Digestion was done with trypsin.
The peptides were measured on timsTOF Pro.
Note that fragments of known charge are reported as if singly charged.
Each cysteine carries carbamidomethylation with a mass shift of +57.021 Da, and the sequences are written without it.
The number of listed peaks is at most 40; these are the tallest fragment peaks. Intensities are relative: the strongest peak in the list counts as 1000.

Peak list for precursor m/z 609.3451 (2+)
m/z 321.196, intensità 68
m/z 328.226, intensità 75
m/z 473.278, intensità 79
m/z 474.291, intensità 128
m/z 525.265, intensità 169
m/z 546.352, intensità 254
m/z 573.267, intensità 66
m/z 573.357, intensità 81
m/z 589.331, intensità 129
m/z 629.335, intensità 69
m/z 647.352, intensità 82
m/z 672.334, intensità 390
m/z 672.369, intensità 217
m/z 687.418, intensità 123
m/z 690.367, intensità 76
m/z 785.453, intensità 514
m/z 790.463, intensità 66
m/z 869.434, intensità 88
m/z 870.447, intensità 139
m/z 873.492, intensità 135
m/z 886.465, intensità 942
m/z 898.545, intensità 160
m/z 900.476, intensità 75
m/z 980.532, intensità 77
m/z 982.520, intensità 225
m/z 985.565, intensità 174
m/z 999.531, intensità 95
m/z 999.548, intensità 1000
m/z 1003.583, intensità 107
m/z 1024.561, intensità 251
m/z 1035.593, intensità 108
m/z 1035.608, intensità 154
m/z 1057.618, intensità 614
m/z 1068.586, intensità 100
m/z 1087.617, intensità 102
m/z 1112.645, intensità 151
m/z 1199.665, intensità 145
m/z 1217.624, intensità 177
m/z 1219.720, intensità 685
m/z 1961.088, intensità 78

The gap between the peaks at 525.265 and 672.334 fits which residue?
The two peaks differ by 147.069; this matches phenylalanine (F), residue mass 147.068.

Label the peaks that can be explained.
y4 546.352, y8 1003.583, b5 525.265, b6 672.334, b7 886.465, b8 999.548, y8-18 985.565, b7-17 869.434, b8-17 982.520, internal-NFK[hydroxyisobutyryl]L 589.331, internal-PVNFK[hydroxyisobutyryl] 672.369, internal-PVNFK[hydroxyisobutyryl]L 785.453

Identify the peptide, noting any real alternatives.
VDPVNFK[hydroxyisobutyryl]LLS 90%

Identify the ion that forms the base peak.
m/z 999.548 represents b8, namely the first 8 residues (VDPVNFKL), charge 1+.

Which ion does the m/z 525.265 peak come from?
Ion: b5. m/z: 525.265. Corresponds to the first 5 residues (VDPVN), charge 1+.

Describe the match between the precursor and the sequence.
The mass error is +4.4 ppm, as the calculated m/z is 609.3424.